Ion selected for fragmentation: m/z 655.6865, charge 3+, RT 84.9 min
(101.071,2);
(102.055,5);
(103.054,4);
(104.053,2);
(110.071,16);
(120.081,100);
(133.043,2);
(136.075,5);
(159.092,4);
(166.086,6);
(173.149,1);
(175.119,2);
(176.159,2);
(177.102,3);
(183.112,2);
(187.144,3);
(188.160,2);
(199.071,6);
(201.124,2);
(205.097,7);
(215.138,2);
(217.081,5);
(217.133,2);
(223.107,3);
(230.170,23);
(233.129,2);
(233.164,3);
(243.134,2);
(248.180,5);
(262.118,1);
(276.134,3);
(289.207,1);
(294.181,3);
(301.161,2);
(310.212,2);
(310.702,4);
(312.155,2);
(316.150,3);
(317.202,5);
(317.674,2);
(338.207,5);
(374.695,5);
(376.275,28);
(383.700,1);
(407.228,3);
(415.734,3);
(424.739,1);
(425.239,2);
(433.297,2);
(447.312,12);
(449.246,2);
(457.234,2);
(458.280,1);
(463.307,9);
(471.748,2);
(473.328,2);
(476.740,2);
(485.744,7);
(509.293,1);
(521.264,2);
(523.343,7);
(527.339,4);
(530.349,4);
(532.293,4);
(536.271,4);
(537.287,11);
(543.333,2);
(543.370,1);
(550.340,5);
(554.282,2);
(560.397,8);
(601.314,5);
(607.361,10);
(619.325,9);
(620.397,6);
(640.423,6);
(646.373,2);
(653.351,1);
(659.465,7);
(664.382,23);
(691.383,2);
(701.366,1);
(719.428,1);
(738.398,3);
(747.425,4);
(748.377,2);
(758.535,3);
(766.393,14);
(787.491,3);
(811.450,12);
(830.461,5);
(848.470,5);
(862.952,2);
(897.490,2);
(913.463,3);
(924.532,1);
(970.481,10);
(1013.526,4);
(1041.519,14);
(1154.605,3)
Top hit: [TMT6plex]-SSQSFFGALFGGSSK[TMT6plex]
Reliability: almost certain
Other candidates: none close
Calculated mass: 1964.0409 Da; Precursor mass error: -1.7 ppm; Bond coverage: 13 of 14; Organism: Oreochromis niloticus
Matched peaks:
m/z 101.071: imm Q
m/z 120.081: imm F
m/z 177.102: int FG-CO
m/z 205.097: int FG
m/z 230.170: intact tag
m/z 262.118: int FGG
m/z 276.134: int FGA
m/z 289.207: a1
m/z 317.202: b1
m/z 376.275: y1
m/z 463.307: y2
m/z 532.293: b3
m/z 550.340: y3
m/z 601.314: b4-H2O
m/z 607.361: y4
m/z 619.325: b4
m/z 646.373: y5-H2O
m/z 664.382: y5
m/z 738.398: a5
m/z 748.377: b5-H2O
m/z 766.393: b5
m/z 811.450: y6
m/z 913.463: b6
m/z 924.532: y7
m/z 970.481: b7
m/z 1013.526: a8
m/z 1041.519: b8
m/z 1154.605: b9

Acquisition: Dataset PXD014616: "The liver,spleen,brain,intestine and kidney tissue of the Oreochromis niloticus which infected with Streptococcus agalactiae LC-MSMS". The analysed material came from Oreochromis niloticus niloticus. Nile tilapia were infected with a virulent Streptococcus agalactiae strain (HN016) or its attenuated passage-derived strain (YM001), alongside uninfected controls, to study how the pathogen causes acute meningitis. Host tissues were analysed by TMT-labelled quantitative proteomics with high-pH peptide fractionation. The sample: fraction: 10. The sample was digested using trypsin. The measurements used Q Exactive as the mass spectrometer and HCD for fragmentation.